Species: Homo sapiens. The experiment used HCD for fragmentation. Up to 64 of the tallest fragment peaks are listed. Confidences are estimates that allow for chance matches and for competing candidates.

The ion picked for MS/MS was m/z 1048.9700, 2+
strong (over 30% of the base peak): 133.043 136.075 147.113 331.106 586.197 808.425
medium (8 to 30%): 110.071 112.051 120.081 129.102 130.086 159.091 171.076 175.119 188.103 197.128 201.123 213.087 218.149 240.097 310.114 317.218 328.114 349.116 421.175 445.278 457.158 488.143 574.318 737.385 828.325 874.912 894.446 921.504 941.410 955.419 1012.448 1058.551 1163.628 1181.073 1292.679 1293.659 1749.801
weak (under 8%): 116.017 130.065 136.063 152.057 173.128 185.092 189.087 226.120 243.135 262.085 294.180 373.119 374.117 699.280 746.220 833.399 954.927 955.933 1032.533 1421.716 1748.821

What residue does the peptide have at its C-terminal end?
Lysine (K)

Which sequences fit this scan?
STC[Carbamidomethyl]PDDEEIELAYEQVAK
Reliability: 99%

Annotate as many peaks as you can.
y1-18 129.10; y1-17 130.09; imm(C(cam)) 133.04; imm(Y) 136.08; y1 147.11; b2-18 171.08; int(PD-28) 185.09; b2 189.09; y2-17 201.12; int(PD) 213.09; y2 218.15; int(EI) 243.14; int(TC[Carbamidomethyl]) 262.09; y3 317.22; int(PDD) 328.11; b3-18 331.11; b3 349.12; int(C[Carbamidomethyl]PD) 373.12; int(DEE) 374.12; y4 445.28; int(PDDE) 457.16; int(C[Carbamidomethyl]PDD) 488.14; y5 574.32; int(PDDEE) 586.20; int(PDDEEI) 699.28; y6 737.39; y7 808.43; y15^2+ 874.91; y8 921.50; y16^2+ 954.93; y9-18 1032.53; y10 1163.63; y11 1292.68; y12 1421.72; y15 1748.82

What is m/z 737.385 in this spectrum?
Peak m/z 737.385 -> y6: the last 6 residues (YEQVAK), charge 1+.

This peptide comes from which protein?
Chloride intracellular channel protein 1 (CLIC1, O00299), residues 221 to 238.

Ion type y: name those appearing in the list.
y1, y2, y3, y4, y5, y6, y7, y8, y10, y11, y12, y15 and y16.